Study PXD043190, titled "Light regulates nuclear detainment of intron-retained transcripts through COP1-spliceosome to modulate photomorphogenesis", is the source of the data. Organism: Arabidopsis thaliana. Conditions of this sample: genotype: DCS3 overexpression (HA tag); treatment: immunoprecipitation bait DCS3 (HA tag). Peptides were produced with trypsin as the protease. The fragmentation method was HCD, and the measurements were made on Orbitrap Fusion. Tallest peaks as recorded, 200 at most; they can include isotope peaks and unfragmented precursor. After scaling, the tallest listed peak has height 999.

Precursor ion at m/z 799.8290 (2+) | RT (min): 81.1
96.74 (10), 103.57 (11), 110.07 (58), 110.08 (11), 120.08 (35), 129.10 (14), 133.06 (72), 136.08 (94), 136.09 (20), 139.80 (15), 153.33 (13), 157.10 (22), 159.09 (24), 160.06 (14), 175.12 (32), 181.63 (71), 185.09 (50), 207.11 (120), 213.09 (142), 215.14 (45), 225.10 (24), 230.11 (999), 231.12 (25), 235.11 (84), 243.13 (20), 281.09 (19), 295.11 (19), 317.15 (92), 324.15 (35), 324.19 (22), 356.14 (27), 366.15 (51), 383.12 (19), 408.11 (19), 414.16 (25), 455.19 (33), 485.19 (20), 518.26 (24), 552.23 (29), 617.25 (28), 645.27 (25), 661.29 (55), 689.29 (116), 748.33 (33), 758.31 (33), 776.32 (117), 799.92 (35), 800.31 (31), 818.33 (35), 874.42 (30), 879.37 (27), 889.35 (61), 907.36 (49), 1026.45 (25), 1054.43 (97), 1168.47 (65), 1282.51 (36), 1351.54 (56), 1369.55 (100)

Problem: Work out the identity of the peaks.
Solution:
110.07	Imm-H
120.08	Imm-F
133.06	y1
136.08	Imm-Y
157.10	int(SP-28)
159.09	Imm-W
185.09	int(SP)
207.11	a2
213.09	y2-17
225.10	int(HS)
230.11	y2
231.12	y2 M+1
235.11	b2
317.15	y3
324.15	int(WH)
356.14	int(HSM)
366.15	b3
414.16	y4-17
455.19	int(MWH)
661.29	a5
689.29	b5
748.33	a6
758.31	b6-18
776.32	b6
879.37	a7
889.35	b7-18
907.36	b7
1054.43	b8
1168.47	b9
1282.51	b10
1351.54	b11-18
1369.55	b11

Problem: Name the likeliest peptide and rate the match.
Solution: AYMWHSMFNNSPN (high)